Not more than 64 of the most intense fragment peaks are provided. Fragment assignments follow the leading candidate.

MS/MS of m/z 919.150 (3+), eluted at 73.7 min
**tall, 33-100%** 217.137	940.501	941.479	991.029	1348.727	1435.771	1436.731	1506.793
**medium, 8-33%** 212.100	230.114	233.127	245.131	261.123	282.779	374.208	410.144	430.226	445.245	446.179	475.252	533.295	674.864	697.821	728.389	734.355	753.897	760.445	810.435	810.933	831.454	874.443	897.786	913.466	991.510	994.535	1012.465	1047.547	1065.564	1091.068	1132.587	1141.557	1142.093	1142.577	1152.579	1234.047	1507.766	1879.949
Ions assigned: y4 533.30 | y7 +QVA 831.45 | y8 +Y 994.54 | y9 +A 1065.56 | y10 +S 1152.58 | y12 +PV 1348.73 | y12^2 674.86 | y13 +S 1435.77 | y14 +A 1506.79 | y14^2 753.90 | y15^2 +I 810.44 | y17^2 +PY 940.50 | y18^2 +T 991.03 | y19^2 +L 1047.55 | y20^2 +S 1091.07 | b2 +MI 245.13 | y21-H2O^2 1132.59 | a2 217.14 | precursor-NH3^3 913.47 | internal TQ-H2O 212.10 | internal TQ 230.11 | internal PY-CO 233.13 | internal PY 261.12 | internal PYI 374.21 | internal QTSL 430.23 | internal PYIA 445.25 | internal LTPY 475.25 | y15^2 M+1 810.93
Putative peptide: MITQTSLTPYIASPVSAYQVAKETR
Posterior probability: 99%
PTMs: none
Explained intensity: 70%
Bond coverage: 14 of 24
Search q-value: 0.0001
Residues whose order the peaks leave open: M1-I2, T3-T5, P9-Y10, P14-V15, Q19-A21, K22-R25

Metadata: The specimen is from Mus musculus. Conditions of this sample: strain: NRAS-mutated mouse melanoma cells; material: cultured melanoma cells; medium: HAM F-12 with 10% fetal bovine serum; extract: anti-ARAF immunoprecipitation, on-bead tryptic digest. Protease: trypsin. Instrument: Q Exactive HF-X, HCD.